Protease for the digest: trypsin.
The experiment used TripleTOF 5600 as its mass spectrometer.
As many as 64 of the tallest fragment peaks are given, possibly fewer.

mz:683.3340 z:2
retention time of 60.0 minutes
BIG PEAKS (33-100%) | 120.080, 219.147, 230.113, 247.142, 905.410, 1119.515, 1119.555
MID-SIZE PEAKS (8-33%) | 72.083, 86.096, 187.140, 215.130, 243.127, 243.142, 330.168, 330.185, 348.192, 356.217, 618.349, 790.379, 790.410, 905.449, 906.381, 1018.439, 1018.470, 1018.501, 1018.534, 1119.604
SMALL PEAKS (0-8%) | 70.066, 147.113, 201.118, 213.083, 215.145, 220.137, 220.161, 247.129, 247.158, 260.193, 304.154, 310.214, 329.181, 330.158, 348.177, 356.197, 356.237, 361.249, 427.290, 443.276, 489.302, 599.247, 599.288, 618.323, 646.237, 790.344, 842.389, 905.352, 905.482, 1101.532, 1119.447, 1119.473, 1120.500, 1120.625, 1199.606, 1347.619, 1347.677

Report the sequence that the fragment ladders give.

Neutral precursor mass: 1364.653 Da, from m/z 683.3340 at charge 2+.

Start at 19.018 (water plus a proton) and follow the y series from the C-terminus:
y1 147.113: +128.095 = K
y2 260.193: +113.080 = L/I
y3 361.249: +101.056 = T
y4 489.302: +128.053 = Q
y5 618.349: +129.047 = E
y7 790.379: +172.030 = a mass that would fit D + G
y8 905.410: +115.031 = D
y9 1018.501: +113.091 = L/I
y10 1119.555: +101.054 = T
Delta mass, final y ion to intact peptide (MH+): 246.11 = a mass that would fit M(+15.99) + V

The b series goes from the N-terminus, and its starting value is a proton (1.007):
b2 247.142: +246.135 = a mass that would fit F + V
b3 348.192: +101.050 = T

Putting the steps together: {246.135}TLD{172.030}EQTLK. This is not a full sequence. Leu and Ile weigh the same, so both are written L.

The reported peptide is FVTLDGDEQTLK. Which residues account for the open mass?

246.135 = FV (calculated 246.137)
172.030 = GD (calculated 172.048)
Peptide mass: 1364.682 Da (calculated).

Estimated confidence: confident
Peak assignments:
| m/z | ion |
|---|---|
| 219.147 | a2+ |
| 905.410 | y8+ |
| 1119.555 | y10+ |
| 230.113 | int QT |
| 247.142 | b2+ |
| 120.080 | imm. F |
| 790.379 | y7+ |
| 348.192 | b3+ |
| 1018.501 | y9+ |
| 72.083 | imm. V |
| 330.185 | b3-H2O+ |
| 330.168 | int TLD |
| 86.096 | imm. L/I |
| 618.349 | y5+ |
| 361.249 | y3+ |
| 489.302 | y4+ |
| 147.113 | y1+ |
| 443.276 | b4-H2O+ |
| 1101.532 | y10-H2O+ |
| 260.193 | y2+ |